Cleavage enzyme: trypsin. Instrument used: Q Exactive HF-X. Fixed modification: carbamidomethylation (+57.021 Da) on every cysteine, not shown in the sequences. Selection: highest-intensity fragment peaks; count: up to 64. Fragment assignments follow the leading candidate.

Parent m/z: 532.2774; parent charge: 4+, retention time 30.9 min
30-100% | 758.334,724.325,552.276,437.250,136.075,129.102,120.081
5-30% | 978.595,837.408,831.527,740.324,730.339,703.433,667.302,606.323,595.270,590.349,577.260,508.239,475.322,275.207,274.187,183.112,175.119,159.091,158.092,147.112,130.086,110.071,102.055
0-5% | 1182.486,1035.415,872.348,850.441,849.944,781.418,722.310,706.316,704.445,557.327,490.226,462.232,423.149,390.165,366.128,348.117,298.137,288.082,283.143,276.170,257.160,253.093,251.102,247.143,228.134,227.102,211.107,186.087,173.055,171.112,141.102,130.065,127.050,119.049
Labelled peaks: [(147.112, "y1"), (275.207, "y2"), (475.322, "y4"), (590.349, "y5"), (703.433, "y6"), (831.527, "y7"), (978.595, "y8"), (781.418, "y13^2"), (849.944, "y14^2"), (228.134, "b2"), (283.143, "b5^2"), (129.102, "y1-H2O"), (130.086, "y1-NH3"), (211.107, "b2-NH3"), (102.055, "immonium E"), (110.071, "immonium H"), (120.081, "immonium F"), (136.075, "immonium Y"), (850.441, "y14^2 isotope")]
ID: LNAEHDGTFYFKIDTVKK (0.99)
PTMs: none; Chemical formula: C98H148N24O29; Monoisotopic mass: 2125.0844 Da; Matched intensity: 42%; Backbone bonds with an ion: 10 of 17; Residues whose order the peaks leave open: L1-N2, A3-E4, D6-Y10, T15-V16
Likely also present: KTYDSYLGDDYVR (3+), giving y1 175.119, y2 274.187, y3 437.250, b4 508.239, y4 552.276, b5 595.270, y5 667.302, y6 724.325, b6 758.334, y7 837.408